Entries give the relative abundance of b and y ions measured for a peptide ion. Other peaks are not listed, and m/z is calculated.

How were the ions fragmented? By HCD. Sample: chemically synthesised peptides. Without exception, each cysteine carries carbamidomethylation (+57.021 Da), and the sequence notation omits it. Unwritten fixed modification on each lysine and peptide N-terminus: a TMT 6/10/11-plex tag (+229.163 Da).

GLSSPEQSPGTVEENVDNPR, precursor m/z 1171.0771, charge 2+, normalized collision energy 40
175.12; 30 [y1]
272.17; 35 [y2]
287.19; 47 [b1]
386.21; 100 [y3]
400.28; 44 [b2]
487.31; 57 [b3]
501.24; 8 [y4]
574.34; 47 [b4]
600.31; 6 [y5]
671.39; 1 [b5]
714.35; 19 [y6]
800.44; 27 [b6]
843.40; 19 [y7]
928.49; 28 [b7]
972.44; 9 [y8]
1015.53; 26 [b8]
1071.51; 6 [y9]
1169.60; 2 [b10]
1172.55; 5 [y10]
1229.58; 5 [y11]
1270.65; 4 [b11]
1326.63; 38 [y12]
1369.72; 2 [b12]
1413.66; 14 [y13]
1498.76; 2 [b13]
1541.72; 5 [y14]
1627.80; 1 [b14]
1767.81; 11 [y16]
1854.85; 2 [y17]
1941.88; 2 [y18]
1955.94; 1 [b17]

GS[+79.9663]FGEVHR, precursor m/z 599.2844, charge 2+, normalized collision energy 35
175.12; 100 [y1]
287.19; 12 [b1]
312.18; 17 [y2]
411.25; 33 [y3]
454.19; 8 [b2]
540.29; 6 [y4]
597.31; 9 [y5]
658.28; 6 [b4]
744.38; 30 [y6]
787.32; 14 [b5]
886.39; 13 [b6]
1023.45; 7 [b7]

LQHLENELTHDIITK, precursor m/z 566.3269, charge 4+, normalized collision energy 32
304.69; 17 [b3^2]
343.25; 1 [b1]
361.23; 8 [b4^2]
376.28; 11 [y1]
425.75; 8 [b5^2]
471.31; 11 [b2]
477.32; 47 [y2]
482.26; 7 [b10^3]
482.77; 4 [b6^2]
520.61; 100 [b11^3]
528.82; 2 [y7^2]
547.30; 13 [b7^2]
552.31; 1 [y12^3]
558.30; 16 [b12^3]
585.36; 1 [y8^2]
590.41; 37 [y3]
595.99; 2 [b13^3]
603.84; 7 [b8^2]
608.37; 15 [b3]
649.88; 1 [y9^2]
654.36; 6 [b9^2]
703.49; 12 [y4]
706.90; 6 [y10^2]
721.46; 1 [b4]
722.89; 1 [b10^2]
771.42; 11 [y11^2]
780.40; 11 [b11^2]
818.52; 9 [y5]
827.96; 4 [y12^2]
836.95; 3 [b12^2]
955.58; 2 [y6]

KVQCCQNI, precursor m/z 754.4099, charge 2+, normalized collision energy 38
132.10; 3 [y1]
246.14; 6 [y2]
374.20; 3 [y3]
487.80; 31 [b4^2]
534.23; 2 [y4]
567.81; 56 [b5^2]
587.43; 43 [b1]
631.84; 88 [b6^2]
686.50; 21 [b2]
688.86; 100 [b7^2]
814.56; 23 [b3]
974.59; 8 [b4]
1134.62; 8 [b5]
1262.67; 3 [b6]

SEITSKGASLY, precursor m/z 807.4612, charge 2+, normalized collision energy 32
182.08; 5 [y1]
295.17; 5 [y2]
317.20; 15 [b1]
446.24; 40 [b2]
552.84; 20 [b6^2]
559.33; 21 [b3]
581.35; 18 [b7^2]
616.87; 38 [b8^2]
660.38; 100 [b4]
716.92; 59 [b10^2]
747.41; 11 [b5]
867.51; 11 [y6]
954.55; 22 [y7]
1055.59; 24 [y8]
1168.68; 18 [y9]
1297.72; 11 [y10]

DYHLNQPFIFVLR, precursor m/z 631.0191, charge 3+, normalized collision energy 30
175.12; 10 [y1]
288.20; 5 [y2]
323.16; 81 [b3^2]
345.20; 24 [b1]
379.71; 26 [b4^2]
387.27; 5 [y3]
436.73; 85 [b5^2]
446.28; 12 [y7^2]
500.76; 88 [b6^2]
508.26; 15 [b2]
534.34; 27 [y4]
549.28; 7 [b7^2]
645.32; 65 [b3]
647.42; 24 [y5]
758.40; 16 [b4]
794.49; 18 [y6]
872.45; 14 [b5]
891.55; 100 [y7]
1000.50; 9 [b6]
1019.60; 12 [y8]
1133.65; 9 [y9]

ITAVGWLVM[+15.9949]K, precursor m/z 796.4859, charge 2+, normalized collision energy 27
343.25; 86 [b1]
376.28; 64 [y1]
444.30; 29 [b2]
515.34; 43 [b3]
523.31; 43 [y2]
614.41; 100 [b4]
622.38; 36 [y3]
671.43; 43 [b5]
735.46; 21 [y4]
857.51; 36 [b6]
921.54; 21 [y5]
970.59; 36 [b7]
978.56; 79 [y6]
1069.66; 21 [b8]
1077.63; 14 [y7]
1148.67; 14 [y8]
1249.72; 36 [y9]

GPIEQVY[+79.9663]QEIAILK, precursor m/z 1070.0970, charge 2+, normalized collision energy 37
287.19; 40 [b1]
376.28; 100 [y1]
384.24; 7 [b2]
489.36; 73 [y2]
497.33; 37 [b3]
602.44; 35 [y3]
626.37; 58 [b4]
673.48; 40 [y4]
754.43; 52 [b5]
786.57; 22 [y5]
853.50; 44 [b6]
915.61; 12 [y6]
1043.67; 9 [y7]
1096.53; 16 [b7]
1224.59; 9 [b8]
1286.70; 10 [y8]
1353.63; 23 [b9]
1385.76; 6 [y9]
1466.71; 13 [b10]
1537.75; 17 [b11]
1650.83; 6 [b12]

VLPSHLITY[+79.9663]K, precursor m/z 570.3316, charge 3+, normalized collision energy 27
329.24; 1 [b1]
360.68; 7 [y3^2]
376.28; 8 [y1]
382.24; 83 [b5^2]
417.22; 10 [y4^2]
438.78; 100 [b6^2]
442.32; 4 [b2]
473.76; 7 [y5^2]
495.32; 49 [b7^2]
542.29; 4 [y6^2]
545.84; 9 [b8^2]
619.31; 13 [y2]
626.41; 11 [b4]
634.34; 1 [y8^2]
667.36; 3 [b9^2]
690.88; 2 [y9^2]
720.35; 57 [y3]
763.47; 12 [b5]
833.44; 44 [y4]
876.55; 3 [b6]
946.52; 8 [y5]